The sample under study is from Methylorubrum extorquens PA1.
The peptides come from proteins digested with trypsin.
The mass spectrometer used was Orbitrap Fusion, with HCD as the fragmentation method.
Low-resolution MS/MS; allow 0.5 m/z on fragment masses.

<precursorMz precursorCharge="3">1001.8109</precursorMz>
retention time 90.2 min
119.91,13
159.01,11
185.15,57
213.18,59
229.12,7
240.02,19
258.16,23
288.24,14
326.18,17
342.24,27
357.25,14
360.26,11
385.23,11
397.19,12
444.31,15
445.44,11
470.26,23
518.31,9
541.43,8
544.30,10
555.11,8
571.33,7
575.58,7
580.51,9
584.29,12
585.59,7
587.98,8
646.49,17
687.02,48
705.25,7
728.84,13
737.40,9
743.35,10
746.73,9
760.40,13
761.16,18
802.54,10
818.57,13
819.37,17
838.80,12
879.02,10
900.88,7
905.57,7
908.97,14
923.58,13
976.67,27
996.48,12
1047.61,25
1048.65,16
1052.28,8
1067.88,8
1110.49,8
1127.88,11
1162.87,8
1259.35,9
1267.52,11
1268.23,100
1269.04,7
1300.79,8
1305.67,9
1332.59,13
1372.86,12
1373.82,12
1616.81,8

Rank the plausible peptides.
1. IVEQPSDEDREWFPDIAGTGDAMGVLR [99%]

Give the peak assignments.
159.01 = imm W; 185.15 = a2; 213.18 = b2; 288.24 = y2; 342.24 = b3; 385.23 = b7++; 444.31 = y4; 470.26 = b4; 585.59 = b10++; 646.49 = y6; 687.02 = y14++; 760.40 = y15++; 818.57 = y8; 908.97 = y17-H2O++; 996.48 = b9-NH3 or y18++; 1047.61 = y11; 1048.65 = y11 13C; 1267.52 = y23++; 1372.86 = y14; 1373.82 = y14 13C